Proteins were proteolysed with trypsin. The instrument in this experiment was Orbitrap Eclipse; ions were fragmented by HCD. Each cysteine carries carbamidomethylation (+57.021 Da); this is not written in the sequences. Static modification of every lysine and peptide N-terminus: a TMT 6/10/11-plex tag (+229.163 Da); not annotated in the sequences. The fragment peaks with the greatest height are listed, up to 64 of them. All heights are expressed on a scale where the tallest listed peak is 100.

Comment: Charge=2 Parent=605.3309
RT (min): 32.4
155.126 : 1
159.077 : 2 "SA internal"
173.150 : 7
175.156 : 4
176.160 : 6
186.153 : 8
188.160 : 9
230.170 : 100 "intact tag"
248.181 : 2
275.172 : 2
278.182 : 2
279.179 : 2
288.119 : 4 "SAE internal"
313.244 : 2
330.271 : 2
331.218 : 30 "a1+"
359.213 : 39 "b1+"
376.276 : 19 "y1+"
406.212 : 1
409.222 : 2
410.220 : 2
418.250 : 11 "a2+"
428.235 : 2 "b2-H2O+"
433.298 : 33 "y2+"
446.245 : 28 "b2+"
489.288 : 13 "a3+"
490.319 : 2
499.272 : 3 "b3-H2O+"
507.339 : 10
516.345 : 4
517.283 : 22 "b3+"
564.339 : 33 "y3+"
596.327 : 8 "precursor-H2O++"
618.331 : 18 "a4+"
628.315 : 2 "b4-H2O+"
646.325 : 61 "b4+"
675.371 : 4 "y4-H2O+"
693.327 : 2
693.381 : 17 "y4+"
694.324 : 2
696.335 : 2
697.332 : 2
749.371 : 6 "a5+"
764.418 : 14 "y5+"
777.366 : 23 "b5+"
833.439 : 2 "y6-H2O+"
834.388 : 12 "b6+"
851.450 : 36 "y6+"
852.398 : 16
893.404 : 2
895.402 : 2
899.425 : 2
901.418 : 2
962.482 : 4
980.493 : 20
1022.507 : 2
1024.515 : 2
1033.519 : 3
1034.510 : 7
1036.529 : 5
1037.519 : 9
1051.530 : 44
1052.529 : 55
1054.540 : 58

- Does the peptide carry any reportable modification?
  The answer is no.

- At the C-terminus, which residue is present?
  K = lysine.

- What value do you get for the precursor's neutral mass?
  M = (m/z − 1.00728) × 2 = 1208.647 Da.

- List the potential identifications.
  ESAEMGK
Match confidence: firm, 99%

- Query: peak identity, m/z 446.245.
  The ion at m/z 446.245 is b2+, corresponding to the first 2 residues (ES), charge 1+.

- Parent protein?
  Elongation factor 1-alpha (PF3D7_1357000, Q8I0P6), residues 45 to 51.